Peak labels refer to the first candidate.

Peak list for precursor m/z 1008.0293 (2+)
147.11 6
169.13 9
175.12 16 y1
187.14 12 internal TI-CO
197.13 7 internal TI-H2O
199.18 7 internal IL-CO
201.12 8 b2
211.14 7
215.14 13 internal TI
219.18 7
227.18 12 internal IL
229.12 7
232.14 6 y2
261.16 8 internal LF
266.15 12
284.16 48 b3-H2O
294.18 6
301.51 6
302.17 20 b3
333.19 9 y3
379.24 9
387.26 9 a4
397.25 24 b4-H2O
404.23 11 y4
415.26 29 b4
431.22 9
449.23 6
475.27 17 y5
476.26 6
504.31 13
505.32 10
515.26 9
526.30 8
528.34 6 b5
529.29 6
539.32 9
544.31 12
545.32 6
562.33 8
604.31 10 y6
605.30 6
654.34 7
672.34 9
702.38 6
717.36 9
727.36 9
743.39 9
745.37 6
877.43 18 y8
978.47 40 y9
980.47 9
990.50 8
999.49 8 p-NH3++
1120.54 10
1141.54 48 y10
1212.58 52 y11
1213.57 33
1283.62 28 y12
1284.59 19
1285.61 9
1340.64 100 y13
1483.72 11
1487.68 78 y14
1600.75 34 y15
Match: ISTILFGAAYTC[Carbamidomethyl]LEAATGR [firm]
PTMs: carbamidomethylation on C12
Chemical formula: C89H143N23O28S
Precursor error: +12.2 ppm
Protein match: Aminopeptidase B (RNPEP, Q9H4A4)
Position in protein: 358-376
Taxon: Homo sapiens

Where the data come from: Material from Homo sapiens was analysed. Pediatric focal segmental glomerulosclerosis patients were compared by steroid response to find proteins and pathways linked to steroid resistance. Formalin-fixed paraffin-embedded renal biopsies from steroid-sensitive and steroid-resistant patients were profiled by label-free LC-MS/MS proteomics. The sample: material: kidney biopsy, formalin-fixed paraffin-embedded; clinical group: focal segmental glomerulosclerosis (children). Digested with trypsin. Mass spectrometer Q Exactive HF, fragmentation HCD.